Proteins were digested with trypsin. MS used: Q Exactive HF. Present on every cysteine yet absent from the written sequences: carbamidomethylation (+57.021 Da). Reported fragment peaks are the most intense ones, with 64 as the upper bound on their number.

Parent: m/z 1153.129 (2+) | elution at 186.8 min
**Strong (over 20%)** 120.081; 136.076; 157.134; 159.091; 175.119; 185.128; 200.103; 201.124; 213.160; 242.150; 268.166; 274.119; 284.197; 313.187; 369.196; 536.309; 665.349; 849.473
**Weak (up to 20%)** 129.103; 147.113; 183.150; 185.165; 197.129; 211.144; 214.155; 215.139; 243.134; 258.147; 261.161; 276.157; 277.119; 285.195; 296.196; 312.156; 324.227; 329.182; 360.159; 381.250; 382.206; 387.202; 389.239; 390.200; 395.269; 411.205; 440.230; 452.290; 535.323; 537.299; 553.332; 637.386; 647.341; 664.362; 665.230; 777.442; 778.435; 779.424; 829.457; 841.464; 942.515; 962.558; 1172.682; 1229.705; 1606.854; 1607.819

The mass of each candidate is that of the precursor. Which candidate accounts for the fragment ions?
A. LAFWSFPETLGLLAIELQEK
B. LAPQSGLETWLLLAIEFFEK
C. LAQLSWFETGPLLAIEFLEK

Best fit: C
Matched b and y ions by option: 4 for A, 3 for B and 13 for C.

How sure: 0.99
Fragment annotation: 147.11 y1, 276.16 y2, 389.24 y3, 536.31 y4, 665.35 y5, 778.44 y6, 849.47 y7, 962.56 y8, 1172.68 y10, 1229.71 y11, 1606.85 y14, 185.13 b2, 313.19 b3, 129.10 y1-H2O, 258.15 y2-H2O, 647.34 y5-H2O, 157.13 a2, 285.20 a3, 183.15 internal PL-CO, 200.10 internal AQ, 201.12 internal LS, 211.14 internal PL, 214.16 internal QL-CO, 215.14 internal IE-CO, 242.15 internal QL, 243.13 internal IE, 261.16 internal FL, 268.17 internal GPL, 274.12 internal SW, 277.12 internal FE, 324.23 internal PLL, 329.18 internal QLS, 381.25 internal GPLL, 387.20 internal LSW, 390.20 internal IEF, 120.08 imm(F), 159.09 imm(W)